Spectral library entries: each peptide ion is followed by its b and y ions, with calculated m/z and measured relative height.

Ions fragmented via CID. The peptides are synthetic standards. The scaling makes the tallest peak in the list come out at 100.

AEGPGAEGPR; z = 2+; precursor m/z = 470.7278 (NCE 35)
<peaks>
[201.087,13] "b2"
[258.108,5] "b3"
[272.172,2] "y2"
[293.651,1] "y6^2"
[329.193,12] "y3"
[342.177,17] "y7^2"
[370.688,100] "y8^2"
[412.183,2] "b5"
[435.209,2] "y9^2"
[458.236,12] "y4"
[483.220,2] "b6"
[529.273,3] "y5"
[586.294,3] "y6"
[612.262,6] "b7"
[683.347,8] "y7"
[740.369,37] "y8"
</peaks>

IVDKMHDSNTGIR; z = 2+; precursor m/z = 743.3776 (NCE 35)
<peaks>
[328.187,4] "b3"
[345.224,3] "y3"
[446.272,5] "y4"
[450.220,9] "y8^2"
[456.282,14] "b4"
[515.740,8] "y9^2"
[560.315,4] "y5"
[571.269,8] "b10^2"
[579.788,76] "y10^2"
[587.322,29] "b5"
[637.301,59] "y11^2"
[647.347,77] "y6"
[656.322,2] "b12^2"
[686.836,16] "y12^2"
[724.381,20] "b6"
[762.374,44] "y7"
[839.408,42] "b7"
[899.433,100] "y8"
[926.440,2] "b8"
[1030.474,67] "y9"
[1040.483,4] "b9"
[1141.531,3] "b10"
[1158.568,3] "y10"
[1273.595,8] "y11"
[1311.636,6] "b12"
</peaks>

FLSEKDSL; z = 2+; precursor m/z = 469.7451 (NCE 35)
<peaks>
[261.160,31] "b2"
[339.669,1] "y6^2"
[348.192,3] "b3"
[396.211,1] "y7^2"
[404.198,4] "b7^2"
[462.256,3] "y4"
[591.298,5] "y5"
[678.330,100] "y6"
[720.356,1] "b6"
[791.415,3] "y7"
[807.388,4] "b7"
</peaks>